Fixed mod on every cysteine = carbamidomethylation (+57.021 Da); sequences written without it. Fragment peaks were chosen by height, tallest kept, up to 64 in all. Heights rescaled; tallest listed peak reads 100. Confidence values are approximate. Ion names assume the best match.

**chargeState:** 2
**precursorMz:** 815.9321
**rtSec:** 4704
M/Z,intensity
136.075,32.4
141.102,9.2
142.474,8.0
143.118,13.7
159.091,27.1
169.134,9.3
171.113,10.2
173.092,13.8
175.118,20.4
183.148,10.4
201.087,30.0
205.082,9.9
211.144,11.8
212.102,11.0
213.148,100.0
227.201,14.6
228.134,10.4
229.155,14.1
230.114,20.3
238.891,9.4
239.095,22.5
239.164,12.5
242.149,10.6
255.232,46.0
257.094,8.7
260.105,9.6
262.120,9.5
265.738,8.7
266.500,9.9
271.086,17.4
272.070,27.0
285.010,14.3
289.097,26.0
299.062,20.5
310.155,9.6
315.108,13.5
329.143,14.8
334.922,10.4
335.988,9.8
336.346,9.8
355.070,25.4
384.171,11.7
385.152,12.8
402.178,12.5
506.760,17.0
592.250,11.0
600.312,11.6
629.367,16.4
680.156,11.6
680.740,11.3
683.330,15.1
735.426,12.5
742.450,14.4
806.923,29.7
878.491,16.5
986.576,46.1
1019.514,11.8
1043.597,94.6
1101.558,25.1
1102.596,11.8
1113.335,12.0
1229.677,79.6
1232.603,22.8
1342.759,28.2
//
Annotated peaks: 159.091 imm. W | 175.118 y1 | 271.086 b2-H2O | 272.070 b2-NH3 | 289.097 b2 | 384.171 b3-H2O | 385.152 b3-NH3 | 402.178 b3 | 629.367 y5 | 742.450 y6 | 806.923 prec-H2O(2+) | 986.576 y8 | 1043.597 y9 | 1229.677 y10 | 1342.759 y11
Candidates:
1) QCIWGPFLNLLNR (99%)
Formula: C75H115N21O18S
Monoisotopic mass: 1629.8450 Da
Bond coverage: 7 of 12
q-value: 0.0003
Protein match: V-type proton ATPase subunit H (VhaSFD, Q9V3J1)
Taxon: Drosophila melanogaster
Neutral mass: 1629.850 Da
Residues the ladder does not order: Q1-C2, P6-F7, N9-N12

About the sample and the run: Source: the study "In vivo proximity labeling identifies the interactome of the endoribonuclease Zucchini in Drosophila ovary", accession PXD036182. Organism of origin: Drosophila melanogaster. Conditions of this sample: material: ovary; extract: streptavidin-enriched biotinylated peptides. Proteins were digested with trypsin. Fragmentation: HCD; instrument: Orbitrap Eclipse.